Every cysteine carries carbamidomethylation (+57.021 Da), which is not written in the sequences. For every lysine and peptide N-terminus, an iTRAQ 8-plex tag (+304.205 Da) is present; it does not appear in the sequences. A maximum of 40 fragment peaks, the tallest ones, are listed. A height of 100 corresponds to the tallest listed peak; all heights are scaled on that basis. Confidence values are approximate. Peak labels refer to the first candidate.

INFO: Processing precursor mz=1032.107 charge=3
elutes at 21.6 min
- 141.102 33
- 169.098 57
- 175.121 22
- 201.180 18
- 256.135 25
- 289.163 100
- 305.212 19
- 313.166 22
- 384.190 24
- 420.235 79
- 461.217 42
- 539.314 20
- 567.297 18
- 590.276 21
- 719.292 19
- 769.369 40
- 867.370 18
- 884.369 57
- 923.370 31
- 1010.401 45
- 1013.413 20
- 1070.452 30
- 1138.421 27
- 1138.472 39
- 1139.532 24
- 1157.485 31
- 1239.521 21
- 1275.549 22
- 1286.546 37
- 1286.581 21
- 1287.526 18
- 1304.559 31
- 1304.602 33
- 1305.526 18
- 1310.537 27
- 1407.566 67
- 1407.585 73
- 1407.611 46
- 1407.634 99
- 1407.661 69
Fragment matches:
175.12  y1
289.16  y3
461.22  y5
719.29  y7
923.37  y9
1010.40  y10
1138.47  y11
1239.52  y12
1310.54  y13
1407.61  y14
420.24  b1
567.30  b2
769.37  b4
1070.45  b7
1157.49  b8
1304.56  b9
867.37  b5-NH3
1286.55  b9-H2O
1287.53  b9-NH3
539.31  a2
141.10  PA-CO internal
169.10  PA internal
305.21  tag ion
Proposed peptide: DFSN(deam)DEGSFPASGAPATQSGFEEGDGGR
P(correct): 0.95
Modifications: deamidation on N4
Chemical formula: C123[13C]7H188N35[15N]O52
Theoretical neutral mass: 3093.3379 Da
Backbone bonds with an ion: 16 of 27
Observed mass: 3093.299 Da

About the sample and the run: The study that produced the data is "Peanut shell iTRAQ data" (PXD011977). Biological source: Arachis hypogaea. Conditions of this sample: run type: fraction series; material: shell; extract: high-pH reversed-phase peptide fraction; itraq channels: mixed treatment conditions. Enzyme: trypsin. For these measurements the instrument was TripleTOF 5600.